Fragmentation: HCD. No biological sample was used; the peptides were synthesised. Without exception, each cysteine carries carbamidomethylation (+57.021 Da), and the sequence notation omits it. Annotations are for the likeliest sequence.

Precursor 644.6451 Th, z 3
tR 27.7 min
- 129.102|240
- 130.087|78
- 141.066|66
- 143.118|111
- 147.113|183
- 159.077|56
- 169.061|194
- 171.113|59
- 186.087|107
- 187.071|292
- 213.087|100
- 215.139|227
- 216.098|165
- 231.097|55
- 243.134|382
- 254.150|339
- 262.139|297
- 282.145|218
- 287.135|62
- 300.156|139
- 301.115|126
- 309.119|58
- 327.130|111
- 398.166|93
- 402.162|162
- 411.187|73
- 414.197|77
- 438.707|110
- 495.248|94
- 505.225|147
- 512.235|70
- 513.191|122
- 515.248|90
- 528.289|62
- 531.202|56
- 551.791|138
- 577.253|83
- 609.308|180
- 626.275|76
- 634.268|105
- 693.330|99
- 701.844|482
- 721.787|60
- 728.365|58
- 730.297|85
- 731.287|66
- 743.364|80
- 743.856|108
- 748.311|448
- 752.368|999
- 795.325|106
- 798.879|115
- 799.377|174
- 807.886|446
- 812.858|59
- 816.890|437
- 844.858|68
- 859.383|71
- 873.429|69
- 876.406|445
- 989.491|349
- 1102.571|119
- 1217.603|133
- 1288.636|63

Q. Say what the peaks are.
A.
129.102 → y1-H2O
130.087 → y1-NH3
143.118 → int(GL-CO)
147.113 → y1
159.077 → a2
169.061 → b2-H2O
171.113 → int(GL)
186.087 → int(NA)
187.071 → b2
213.087 → int(ET-H2O)
215.139 → int(LE-CO)
216.098 → int(TN)
231.097 → int(ET)
243.134 → int(LE)
262.139 → y2
282.145 → b3-H2O
287.135 → int(TNA)
300.156 → b3
301.115 → int(NAD)
402.162 → int(TNAD)
411.187 → b4-H2O
414.197 → int(NADI)
438.707 → y7^2
495.248 → y8^2
505.225 → y4
512.235 → b5-H2O
551.791 → y9^2
609.308 → y10^2
626.275 → b6-H2O
634.268 → y5
693.330 → y12-NH3^2
701.844 → y12^2
730.297 → y6-H2O
731.287 → y6-NH3
743.364 → y13-H2O^2
743.856 → y13-NH3^2
748.311 → y6
752.368 → y13^2
807.886 → y14-H2O^2
816.890 → y14^2
859.383 → y7-NH3
873.429 → y15^2
876.406 → y7
989.491 → y8
1102.571 → y9
1217.603 → y10
1288.636 → y11

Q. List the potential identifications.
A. EGLETNADIIKNENEDK - 99%

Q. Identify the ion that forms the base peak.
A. Peak m/z 752.368 -> y13^2: the last 13 residues (TNADIIKNENEDK), charge 2+.